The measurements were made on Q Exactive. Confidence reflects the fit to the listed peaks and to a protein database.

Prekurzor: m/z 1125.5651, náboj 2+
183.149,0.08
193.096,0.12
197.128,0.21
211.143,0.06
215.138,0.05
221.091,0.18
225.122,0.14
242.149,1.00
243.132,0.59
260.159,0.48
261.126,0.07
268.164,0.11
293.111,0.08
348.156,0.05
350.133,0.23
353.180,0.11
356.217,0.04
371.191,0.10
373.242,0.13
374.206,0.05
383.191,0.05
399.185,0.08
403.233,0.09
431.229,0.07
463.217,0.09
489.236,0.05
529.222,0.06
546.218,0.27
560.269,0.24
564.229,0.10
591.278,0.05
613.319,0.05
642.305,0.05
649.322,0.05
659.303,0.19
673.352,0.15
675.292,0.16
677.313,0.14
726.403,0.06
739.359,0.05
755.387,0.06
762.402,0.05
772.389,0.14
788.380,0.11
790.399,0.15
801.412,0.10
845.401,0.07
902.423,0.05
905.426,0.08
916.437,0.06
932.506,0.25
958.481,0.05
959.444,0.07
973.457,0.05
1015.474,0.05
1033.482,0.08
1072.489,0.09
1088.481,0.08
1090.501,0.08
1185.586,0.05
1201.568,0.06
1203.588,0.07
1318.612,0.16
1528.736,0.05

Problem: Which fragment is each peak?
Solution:
260.16	y2
373.24	y3
932.51	y8
564.23	b5
677.31	b6
790.40	b7
905.43	b8
1033.48	b9
1090.50	b10
1203.59	b11
1318.61	b12
1528.74	b14
242.15	y2-H2O
243.13	y2-NH3
356.22	y3-NH3
399.19	b4-H2O
546.22	b5-H2O
613.32	b6-CH4SO
659.30	b6-H2O
726.40	b7-CH4SO
772.39	b7-H2O
1015.47	b9-H2O
1072.49	b10-H2O
1185.59	b11-H2O
649.32	a6
762.40	a7
183.15	int. PL-CO
193.10	int. GY-CO
211.14	int. PL
221.09	int. GY
261.13	int. LM[Oxidation]
268.16	int. PLG
293.11	int. YE
348.16	int. SLM[Oxidation]
350.13	int. GYE
353.18	int. EIQ-H2O
371.19	int. EIQ
374.21	int. LM[Oxidation]L
383.19	int. GLDP
431.23	int. PLGY
463.22	int. LGYE
489.24	int. M[Oxidation]LLD
560.27	int. PLGYE
673.35	int. PLGYEI

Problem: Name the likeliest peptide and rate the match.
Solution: {"ESSLM[Oxidation]LLDQGLDPLGYEIQL": "99%"}

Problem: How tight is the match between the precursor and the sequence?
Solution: m/z (calc) = 1125.5641; error = +0.9 ppm.

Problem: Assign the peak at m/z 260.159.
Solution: What appears at m/z 260.159 is y2, namely the last 2 residues (QL), charge 1+.

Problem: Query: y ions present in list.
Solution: y2, y3 and y8.